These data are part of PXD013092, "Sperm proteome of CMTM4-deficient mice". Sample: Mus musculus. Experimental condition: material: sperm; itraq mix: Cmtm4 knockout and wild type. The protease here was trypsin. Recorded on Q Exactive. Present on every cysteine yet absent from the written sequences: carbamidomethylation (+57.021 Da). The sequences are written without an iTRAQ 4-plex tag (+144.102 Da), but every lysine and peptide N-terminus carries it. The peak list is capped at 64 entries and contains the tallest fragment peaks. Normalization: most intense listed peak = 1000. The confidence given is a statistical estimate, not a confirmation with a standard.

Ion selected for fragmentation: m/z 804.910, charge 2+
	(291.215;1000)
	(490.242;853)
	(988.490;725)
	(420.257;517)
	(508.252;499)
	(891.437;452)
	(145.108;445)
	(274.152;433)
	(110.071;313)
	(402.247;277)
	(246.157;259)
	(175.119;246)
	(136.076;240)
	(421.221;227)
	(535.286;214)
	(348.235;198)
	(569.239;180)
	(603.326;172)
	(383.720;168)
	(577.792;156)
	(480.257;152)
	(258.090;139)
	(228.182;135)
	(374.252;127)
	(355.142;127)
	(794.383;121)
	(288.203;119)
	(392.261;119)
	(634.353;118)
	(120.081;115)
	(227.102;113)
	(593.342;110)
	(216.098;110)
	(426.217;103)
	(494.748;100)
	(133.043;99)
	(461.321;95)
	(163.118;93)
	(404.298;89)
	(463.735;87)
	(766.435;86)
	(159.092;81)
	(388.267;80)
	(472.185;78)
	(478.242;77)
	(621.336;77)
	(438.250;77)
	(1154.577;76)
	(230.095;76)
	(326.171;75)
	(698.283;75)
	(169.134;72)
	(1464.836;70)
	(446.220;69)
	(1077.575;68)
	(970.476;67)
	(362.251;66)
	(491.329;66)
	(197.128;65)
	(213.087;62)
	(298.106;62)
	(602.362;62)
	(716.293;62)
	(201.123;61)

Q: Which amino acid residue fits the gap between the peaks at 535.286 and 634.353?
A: The match is valine (V): gap 99.067, residue mass 99.068.

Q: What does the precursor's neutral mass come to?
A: In daltons, 1607.805, from (m/z − 1.00728) × 2.

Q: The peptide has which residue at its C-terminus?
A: K = lysine.

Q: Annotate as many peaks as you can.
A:
  291.215 y1 +K
  420.257 y2 +E
  535.286 y3 +D
  634.353 y4 +V
  794.383 y5 +C
  891.437 y6 +P
  446.220 y6++
  988.490 y7 +P
  494.748 y7++
  274.152 b1 +E
  421.221 b2 +F
  508.252 b3 +S
  621.336 b4 +L
  402.247 y2-H2O
  970.476 y7-H2O
  490.242 b3-H2O
  603.326 b4-H2O
  246.157 a1
  480.257 a3
  593.342 a4
  201.123 int. SL
  230.095 int. PC-CO
  258.090 int. PC
  355.142 int. PPC
  472.185 int. PCVD
  569.239 int. PPCVD
  698.283 int. PPCVDE
  120.081 immonium F
  133.043 immonium C(cam)
  145.108 intact tag

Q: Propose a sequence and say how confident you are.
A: EFSLPPCVDEK
How sure: near certain, 99%

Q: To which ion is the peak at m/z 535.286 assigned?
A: The ion observed at m/z 535.286 is y3. It represents the last 3 residues (DEK), charge 1+.

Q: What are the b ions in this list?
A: b1, b2, b3 and b4.

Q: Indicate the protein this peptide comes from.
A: Outer dense fiber protein 1 (Odf1, Q61999), residues 160 to 170.